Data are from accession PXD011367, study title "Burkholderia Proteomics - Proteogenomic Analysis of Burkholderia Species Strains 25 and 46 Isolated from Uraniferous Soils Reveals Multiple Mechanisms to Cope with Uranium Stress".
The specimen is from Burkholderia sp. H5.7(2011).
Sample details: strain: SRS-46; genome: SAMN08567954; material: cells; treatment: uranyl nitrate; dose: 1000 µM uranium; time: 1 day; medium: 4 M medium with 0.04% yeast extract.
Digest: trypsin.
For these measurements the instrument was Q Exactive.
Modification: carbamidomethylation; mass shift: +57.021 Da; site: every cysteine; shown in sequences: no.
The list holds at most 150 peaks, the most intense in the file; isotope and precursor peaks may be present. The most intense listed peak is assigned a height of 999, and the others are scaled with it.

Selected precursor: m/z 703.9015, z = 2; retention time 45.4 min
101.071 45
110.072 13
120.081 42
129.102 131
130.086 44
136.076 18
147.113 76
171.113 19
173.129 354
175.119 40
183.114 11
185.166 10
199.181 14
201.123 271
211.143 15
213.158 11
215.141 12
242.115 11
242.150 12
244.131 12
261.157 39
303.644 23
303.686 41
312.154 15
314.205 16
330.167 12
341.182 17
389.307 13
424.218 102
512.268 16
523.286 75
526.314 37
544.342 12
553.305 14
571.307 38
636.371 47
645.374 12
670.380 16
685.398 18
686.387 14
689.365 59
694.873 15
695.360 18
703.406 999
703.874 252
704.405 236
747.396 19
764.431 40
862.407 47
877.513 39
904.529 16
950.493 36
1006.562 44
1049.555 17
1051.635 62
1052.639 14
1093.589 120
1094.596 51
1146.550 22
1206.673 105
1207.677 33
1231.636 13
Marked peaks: [(101.071, "imm Q"), (129.102, "y1-H2O"), (130.086, "y1-NH3"), (136.076, "imm Y"), (147.113, "y1"), (173.129, "a2"), (183.114, "b2-H2O"), (185.166, "internal-VI-CO"), (201.123, "b2"), (213.158, "internal-VI"), (242.150, "internal-LQ"), (244.131, "y2-NH3"), (261.157, "y2"), (312.154, "internal-ISE-H2O"), (314.205, "b3"), (330.167, "internal-ISE"), (424.218, "y3"), (512.268, "b5-H2O"), (523.286, "y4"), (636.371, "y5"), (747.396, "y6-NH3"), (764.431, "y6"), (877.513, "y7"), (1006.562, "y8"), (1093.589, "y9"), (1094.596, "y9 M+1"), (1206.673, "y10"), (1207.677, "y10 M+1")]
Rank 1: TVISELQLVYNK
Match probability: 99%
Modifications: none
Calculated mass: 1405.7817 Da
Precursor error: +4.8 ppm
Explained intensity: 44%
Cleavages seen: 10 of 11
Neutral mass: 1405.788 Da
Order not shown by the fragments: T1-V2